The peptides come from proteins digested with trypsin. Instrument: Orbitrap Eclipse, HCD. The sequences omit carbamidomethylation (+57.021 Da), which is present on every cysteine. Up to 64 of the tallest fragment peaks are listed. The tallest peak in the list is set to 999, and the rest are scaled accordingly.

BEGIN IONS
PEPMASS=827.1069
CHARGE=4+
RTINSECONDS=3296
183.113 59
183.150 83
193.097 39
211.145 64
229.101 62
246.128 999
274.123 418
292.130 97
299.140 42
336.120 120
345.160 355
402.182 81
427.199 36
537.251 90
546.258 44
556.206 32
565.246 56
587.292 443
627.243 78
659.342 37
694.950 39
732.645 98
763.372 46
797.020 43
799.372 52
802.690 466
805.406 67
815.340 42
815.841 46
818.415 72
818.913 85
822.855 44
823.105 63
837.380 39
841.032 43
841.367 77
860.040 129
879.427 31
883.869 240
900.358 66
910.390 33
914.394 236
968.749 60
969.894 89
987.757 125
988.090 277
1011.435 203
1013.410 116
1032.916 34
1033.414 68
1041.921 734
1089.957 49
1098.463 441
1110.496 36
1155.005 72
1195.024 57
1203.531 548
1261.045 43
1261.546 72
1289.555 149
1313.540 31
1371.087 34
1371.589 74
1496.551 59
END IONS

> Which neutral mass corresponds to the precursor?
It comes to 3304.398 Da, via (m/z − 1.00728) × 4.

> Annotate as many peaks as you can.
int. PI-CO at 183.150, int. PI at 211.145, a2 at 246.128, b2 at 274.123, int. AGY at 292.130, int. YGD at 336.120, b3 at 345.160, b4 at 402.182, a5 at 537.251, b5 at 565.246, y6 at 587.292, y19³⁺ at 694.950, y20³⁺ at 732.645, y8 at 799.372, y22³⁺ at 802.690, y14²⁺ at 815.340, y14²⁺ isotope at 815.841, p-NH3⁴⁺ at 822.855, p-NH3⁴⁺ isotope at 823.105, y23³⁺ at 841.032, y23³⁺ isotope at 841.367, y24³⁺ at 860.040, y15²⁺ at 883.869, b8 at 900.358, y25³⁺ at 914.394, y26³⁺ at 968.749, y17²⁺ at 969.894, y27³⁺ at 987.757, y27³⁺ isotope at 988.090, y28³⁺ at 1011.435, y18²⁺ at 1013.410, y19-H2O²⁺ at 1032.916, y19-NH3²⁺ at 1033.414, y19²⁺ at 1041.921, y20-NH3²⁺ at 1089.957, y20²⁺ at 1098.463, b10 at 1110.496, y21²⁺ at 1155.005, y22-NH3²⁺ at 1195.024, y22²⁺ at 1203.531, y23²⁺ at 1261.045, y23²⁺ isotope at 1261.546, y24²⁺ at 1289.555, y12 at 1313.540, y25²⁺ at 1371.087, y25²⁺ isotope at 1371.589

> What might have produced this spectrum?
CLAGYYGDPIIGSGDHCRPCPCPDGPNSGR (prob. 99%)

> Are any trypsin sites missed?
Count: 0.

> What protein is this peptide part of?
Laminin subunit beta-1 (H671_5g13632, A0A061I094), residues 972 to 1001 (other genes whose proteins hold it: 2).